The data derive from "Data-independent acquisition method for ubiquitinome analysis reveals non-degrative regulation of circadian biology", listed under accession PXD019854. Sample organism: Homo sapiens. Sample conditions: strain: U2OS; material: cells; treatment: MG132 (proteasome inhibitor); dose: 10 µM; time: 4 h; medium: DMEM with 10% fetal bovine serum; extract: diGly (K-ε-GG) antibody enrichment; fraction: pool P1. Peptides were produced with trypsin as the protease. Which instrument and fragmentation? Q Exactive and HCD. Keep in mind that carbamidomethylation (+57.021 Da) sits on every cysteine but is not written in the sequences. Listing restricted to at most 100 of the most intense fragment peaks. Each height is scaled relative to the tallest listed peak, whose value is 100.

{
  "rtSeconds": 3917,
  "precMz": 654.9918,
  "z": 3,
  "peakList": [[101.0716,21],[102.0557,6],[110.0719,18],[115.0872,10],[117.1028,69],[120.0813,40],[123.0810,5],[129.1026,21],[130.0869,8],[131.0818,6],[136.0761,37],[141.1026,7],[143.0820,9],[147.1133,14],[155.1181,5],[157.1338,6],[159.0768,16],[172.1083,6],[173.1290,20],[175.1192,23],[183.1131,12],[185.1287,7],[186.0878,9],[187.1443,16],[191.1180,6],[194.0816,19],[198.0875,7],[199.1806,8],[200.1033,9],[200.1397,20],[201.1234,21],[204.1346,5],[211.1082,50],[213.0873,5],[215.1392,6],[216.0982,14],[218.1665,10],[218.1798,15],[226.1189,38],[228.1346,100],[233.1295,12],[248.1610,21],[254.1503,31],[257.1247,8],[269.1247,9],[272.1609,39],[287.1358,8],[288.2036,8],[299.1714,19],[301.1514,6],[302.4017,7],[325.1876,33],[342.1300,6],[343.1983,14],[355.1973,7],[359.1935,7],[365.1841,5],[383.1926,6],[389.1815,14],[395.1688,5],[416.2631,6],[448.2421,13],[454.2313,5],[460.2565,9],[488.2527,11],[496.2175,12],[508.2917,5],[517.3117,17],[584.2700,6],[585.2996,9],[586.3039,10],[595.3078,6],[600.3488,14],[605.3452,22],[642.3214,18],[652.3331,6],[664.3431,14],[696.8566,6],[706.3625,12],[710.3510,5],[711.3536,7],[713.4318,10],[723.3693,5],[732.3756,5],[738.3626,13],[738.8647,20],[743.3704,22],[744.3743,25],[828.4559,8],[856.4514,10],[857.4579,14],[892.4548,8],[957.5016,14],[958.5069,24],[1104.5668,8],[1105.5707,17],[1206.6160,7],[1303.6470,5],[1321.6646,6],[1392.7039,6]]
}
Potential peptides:
1. YPQVPDEK[GG]DLM[Oxidation]TQLR (good, 90%)
Mods: a diglycine remnant of ubiquitin on K8 and oxidation on M11
Error: +1.0 ppm
Share of listed intensity explained: 19%
Bonds covered: 9 of 14
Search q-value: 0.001
Source protein: Leucine-rich repeat and calponin homology domain-containing protein 4 (LRCH4, O75427)
Location: 531-545
Peak labels:
136.08	Imm-Y
175.12	y(1)
101.07	Imm-Q
738.86	y(11)^2+ iso1
517.31	y(4)
664.34	y(5)
389.18	b(3)
600.35	y(5)-CH4SO
738.36	y(11)^2+
233.13	a(2)
706.36	y(11)-CH4SO^2+
488.25	b(4)
713.43	y(6)-CH4SO
460.26	a(4)
585.30	b(5)
828.46	y(7)-CH4SO
288.20	y(2)
892.45	y(7)
416.26	y(3)
102.06	Imm-E
Apparently also in the isolation window: VQASLAANTFTITGHAETK, 3+, precursor 654.01. Ions: y(1) 147.11, b(2) 228.13, y(2) 248.16, b(3) 299.17, y(4) 448.24, y(6) 642.32, y(7) 743.37, b(9) 856.45, y(9) 957.50, b(11) 1104.57